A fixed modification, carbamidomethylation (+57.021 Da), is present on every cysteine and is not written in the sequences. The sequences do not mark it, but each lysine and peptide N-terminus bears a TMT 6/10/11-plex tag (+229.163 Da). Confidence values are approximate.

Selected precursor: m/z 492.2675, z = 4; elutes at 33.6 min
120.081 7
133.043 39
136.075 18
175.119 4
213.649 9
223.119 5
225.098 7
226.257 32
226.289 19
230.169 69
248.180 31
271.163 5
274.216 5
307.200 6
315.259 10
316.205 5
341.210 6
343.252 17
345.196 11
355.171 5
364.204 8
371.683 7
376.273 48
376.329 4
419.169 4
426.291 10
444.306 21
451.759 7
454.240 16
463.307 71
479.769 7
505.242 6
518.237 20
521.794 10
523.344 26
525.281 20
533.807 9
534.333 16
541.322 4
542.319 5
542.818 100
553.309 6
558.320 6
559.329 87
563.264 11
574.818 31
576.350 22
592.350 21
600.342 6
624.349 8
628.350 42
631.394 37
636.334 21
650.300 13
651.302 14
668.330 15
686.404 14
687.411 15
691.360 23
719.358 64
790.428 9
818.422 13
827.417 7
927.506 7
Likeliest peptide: LTDCVVM[Oxidation]RDPASK (0.99)
Calculated mass: 1965.0429 Da
Precursor error: -1.0 ppm
Explained intensity: 63%
Backbone bonds with an ion: 11 of 12
Protein match: Heterogeneous nuclear ribonucleoproteins A2/B1 (HNRNPA2B1, P22626)
Protein positions: 47-59
Precursor neutral mass: 1965.041 Da
Order not fixed by the main ion series: R8-D9
Peaks accounted for:
120.081 7 ?
133.043 39 Imm-C(cam)
136.075 18 ?
175.119 4 ?
213.649 9 ?
223.119 5 ?
225.098 7 ?
226.257 32 ?
226.289 19 ?
230.169 69 whole tag
248.180 31 ?
271.163 5 ?
274.216 5 ?
307.200 6 y4-H2O^2
315.259 10 a1
316.205 5 y4^2
341.210 6 ?
343.252 17 b1
345.196 11 ?
355.171 5 ?
364.204 8 ?
371.683 7 ?
376.273 48 y1
376.329 4 ?
419.169 4 internal M[Oxidation]RD
426.291 10 b2-H2O
444.306 21 b2
451.759 7 y6^2
454.240 16 ?
463.307 71 y2
479.769 7 ?
505.242 6 ?
518.237 20 internal VM[Oxidation]RD
521.794 10 ?
523.344 26 ?
525.281 20 y7^2
533.807 9 ?
534.333 16 y3
541.322 4 b3-H2O
542.319 5 ?
542.818 100 y8-CH4SO^2
553.309 6 ?
558.320 6 ?
559.329 87 b3
563.264 11 ?
574.818 31 y8^2
576.350 22 ?
592.350 21 y9-CH4SO^2
600.342 6 ?
624.349 8 y9^2
628.350 42 ?
631.394 37 y4
636.334 21 ?
650.300 13 ?
651.302 14 ?
668.330 15 b9^2
686.404 14 ?
687.411 15 ?
691.360 23 a4
719.358 64 b4
790.428 9 a5
818.422 13 b5
827.417 7 ?
927.506 7 ?

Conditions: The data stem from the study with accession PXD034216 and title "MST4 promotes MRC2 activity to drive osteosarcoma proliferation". This one is from Homo sapiens. Sample details: strain: SaOS-2; material: osteosarcoma cells; tmt mix: MST4 overexpression and empty vector control, three replicates each. The digestion used trypsin. The spectra come from Orbitrap Fusion, and fragmentation was by HCD.